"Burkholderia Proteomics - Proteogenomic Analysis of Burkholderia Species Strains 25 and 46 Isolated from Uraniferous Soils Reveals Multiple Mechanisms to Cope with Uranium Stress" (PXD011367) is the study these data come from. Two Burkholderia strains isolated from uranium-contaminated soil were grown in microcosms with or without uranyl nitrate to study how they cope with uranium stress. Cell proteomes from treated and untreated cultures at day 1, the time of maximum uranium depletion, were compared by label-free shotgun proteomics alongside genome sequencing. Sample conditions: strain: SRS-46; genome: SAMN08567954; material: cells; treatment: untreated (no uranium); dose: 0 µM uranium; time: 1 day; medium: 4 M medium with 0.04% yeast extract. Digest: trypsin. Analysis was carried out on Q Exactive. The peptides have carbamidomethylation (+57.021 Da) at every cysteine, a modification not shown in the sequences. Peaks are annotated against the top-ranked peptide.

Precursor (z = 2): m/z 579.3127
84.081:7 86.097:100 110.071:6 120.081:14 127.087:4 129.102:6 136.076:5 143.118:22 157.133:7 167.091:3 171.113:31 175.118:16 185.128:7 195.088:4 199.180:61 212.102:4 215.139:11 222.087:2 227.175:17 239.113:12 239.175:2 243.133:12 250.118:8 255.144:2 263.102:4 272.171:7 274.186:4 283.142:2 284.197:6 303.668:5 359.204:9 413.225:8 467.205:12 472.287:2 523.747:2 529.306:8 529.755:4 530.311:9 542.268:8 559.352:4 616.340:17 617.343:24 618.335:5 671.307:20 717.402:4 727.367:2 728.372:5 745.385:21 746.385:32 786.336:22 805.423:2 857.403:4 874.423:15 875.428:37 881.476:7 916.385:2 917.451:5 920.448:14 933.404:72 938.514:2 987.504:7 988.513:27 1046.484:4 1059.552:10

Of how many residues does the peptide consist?
11 residues long.

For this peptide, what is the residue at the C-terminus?
R, arginine.

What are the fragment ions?
y1 at 175.118, y2 at 272.171, y3 at 359.204, y4 at 472.287, y5 at 529.306, y6 at 616.340, y7 at 745.385, y8 at 874.423, y9 at 987.504, b2 at 171.113, b3 at 284.197, y2-NH3 at 255.144, y7-H2O at 727.367, y8-NH3 at 857.403, a2 at 143.118, imm(L/I) at 86.097

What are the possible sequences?
VALEESGLSPR (prob. 0.99)